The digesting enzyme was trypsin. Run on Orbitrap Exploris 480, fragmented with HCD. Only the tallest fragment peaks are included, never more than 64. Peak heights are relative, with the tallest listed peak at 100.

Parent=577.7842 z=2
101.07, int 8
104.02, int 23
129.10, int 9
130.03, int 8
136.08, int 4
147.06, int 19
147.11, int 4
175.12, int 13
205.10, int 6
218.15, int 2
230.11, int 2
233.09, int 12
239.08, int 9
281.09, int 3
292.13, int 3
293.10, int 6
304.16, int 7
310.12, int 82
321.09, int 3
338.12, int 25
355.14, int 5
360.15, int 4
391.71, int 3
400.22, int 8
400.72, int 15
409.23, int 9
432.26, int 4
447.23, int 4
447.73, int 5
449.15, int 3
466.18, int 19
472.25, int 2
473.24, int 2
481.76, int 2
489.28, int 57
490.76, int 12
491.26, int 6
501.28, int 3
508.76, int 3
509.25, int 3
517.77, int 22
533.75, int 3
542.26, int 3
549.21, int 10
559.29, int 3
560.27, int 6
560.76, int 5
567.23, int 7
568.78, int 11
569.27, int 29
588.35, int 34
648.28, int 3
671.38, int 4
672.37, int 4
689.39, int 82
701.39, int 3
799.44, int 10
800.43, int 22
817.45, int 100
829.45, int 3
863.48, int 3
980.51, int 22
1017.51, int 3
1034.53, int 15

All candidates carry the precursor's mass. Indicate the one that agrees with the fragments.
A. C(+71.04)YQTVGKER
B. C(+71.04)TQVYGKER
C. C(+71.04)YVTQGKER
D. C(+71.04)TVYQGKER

Final answer: A, C(+71.04)YQTVGKER. The b and y ions that match come to 13 for A, 6 for B, 9 for C and 6 for D.

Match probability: 90%
Matched peaks: 101.07 Q immonium, 136.08 Y immonium, 147.06 a1, 175.12 y1, 230.11 internal-QT, 292.13 internal-YQ, 304.16 y2, 310.12 a2, 338.12 b2, 400.22 y7-H2O++, 400.72 y7-NH3++, 409.23 y7++, 432.26 y3, 449.15 b3-NH3, 466.18 b3, 472.25 y4-NH3, 481.76 y8-H2O++, 489.28 y4, 490.76 y8++, 549.21 b4-H2O, 567.23 b4, 568.78 precursor-H2O++, 569.27 precursor-NH3++, 588.35 y5, 648.28 b5-H2O, 671.38 y6-H2O, 672.37 y6-NH3, 689.39 y6, 799.44 y7-H2O, 800.43 y7-NH3, 817.45 y7, 980.51 y8